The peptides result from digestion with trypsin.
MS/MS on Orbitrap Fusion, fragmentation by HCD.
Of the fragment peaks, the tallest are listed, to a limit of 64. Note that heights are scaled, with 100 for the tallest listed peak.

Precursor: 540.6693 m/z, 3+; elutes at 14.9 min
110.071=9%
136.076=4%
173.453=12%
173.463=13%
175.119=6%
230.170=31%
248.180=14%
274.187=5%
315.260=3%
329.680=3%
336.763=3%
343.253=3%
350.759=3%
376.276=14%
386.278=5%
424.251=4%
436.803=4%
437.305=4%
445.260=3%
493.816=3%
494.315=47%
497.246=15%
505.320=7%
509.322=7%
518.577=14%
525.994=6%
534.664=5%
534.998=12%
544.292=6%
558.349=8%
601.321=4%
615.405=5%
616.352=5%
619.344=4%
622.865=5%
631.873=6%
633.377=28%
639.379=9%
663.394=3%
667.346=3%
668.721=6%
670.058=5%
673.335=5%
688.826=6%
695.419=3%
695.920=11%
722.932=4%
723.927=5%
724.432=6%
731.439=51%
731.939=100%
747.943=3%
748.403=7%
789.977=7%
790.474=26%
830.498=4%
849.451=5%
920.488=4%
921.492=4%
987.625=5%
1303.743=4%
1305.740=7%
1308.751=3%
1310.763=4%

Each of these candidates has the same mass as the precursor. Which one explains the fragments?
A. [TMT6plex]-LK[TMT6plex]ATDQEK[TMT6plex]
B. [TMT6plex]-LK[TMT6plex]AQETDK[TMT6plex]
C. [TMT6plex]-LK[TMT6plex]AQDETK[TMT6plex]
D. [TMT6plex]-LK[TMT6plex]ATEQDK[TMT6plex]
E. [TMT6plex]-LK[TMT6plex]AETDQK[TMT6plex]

A, that is, [TMT6plex]-LK[TMT6plex]ATDQEK[TMT6plex]. Compare the matched b and y ions: 15 for A, 8 for B, 8 for C, 10 for D and 8 for E.

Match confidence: very strong
Peak identities:
- 376.28: y1
- 505.32: y2
- 633.38: y3
- 748.40: y4
- 849.45: y5
- 920.49: y6
- 639.38: y7(2+)
- 343.25: b1
- 350.76: b2(2+)
- 386.28: b3(2+)
- 436.80: b4(2+)
- 987.63: b5
- 494.32: b5(2+)
- 558.35: b6(2+)
- 622.87: b7(2+)
- 616.35: y3-17
- 315.26: a1
- 534.66: parent-18(3+)
- 535.00: parent-17(3+)
- 230.17: intact tag
- 437.31: b4(2+) 13C
- 921.49: y6 13C